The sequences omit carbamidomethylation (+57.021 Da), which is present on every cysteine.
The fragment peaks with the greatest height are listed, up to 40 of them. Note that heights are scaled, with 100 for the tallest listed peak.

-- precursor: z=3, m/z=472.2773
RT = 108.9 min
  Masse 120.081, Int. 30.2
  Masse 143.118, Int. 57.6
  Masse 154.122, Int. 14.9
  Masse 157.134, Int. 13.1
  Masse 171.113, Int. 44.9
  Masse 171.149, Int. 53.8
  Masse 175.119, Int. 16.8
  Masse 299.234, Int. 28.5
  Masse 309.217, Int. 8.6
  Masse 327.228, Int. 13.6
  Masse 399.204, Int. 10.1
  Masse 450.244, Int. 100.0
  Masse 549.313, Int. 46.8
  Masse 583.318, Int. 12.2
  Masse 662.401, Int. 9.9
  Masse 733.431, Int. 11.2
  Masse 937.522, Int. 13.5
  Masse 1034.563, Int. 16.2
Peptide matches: {"GLLPPGFALVGFAR": "firm, 99%"}
Mods: none; Elemental formula: C69H107N17O15; Precursor mass error: -2.2 ppm; Matched intensity: 71%; Cleavages seen: 8 of 13; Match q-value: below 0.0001; Neutral mass: 1413.810 Da; Order taken from the database: G1-L2, L3-P4, G6-F7, G11-A13
Assignments: y1 = 175.119; y4 = 450.244; y5 = 549.313; y6 = 662.401; y7 = 733.431; y9 = 937.522; y10 = 1034.563; b2 = 171.113; a2 = 143.118; internal PPGF = 399.204; Imm-F = 120.081

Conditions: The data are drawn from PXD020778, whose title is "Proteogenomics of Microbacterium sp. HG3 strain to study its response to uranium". Sample origin: Microbacterium sp. Sample conditions: strain: HG3. Protein cleavage by trypsin. The instrument in this experiment was Q Exactive HF.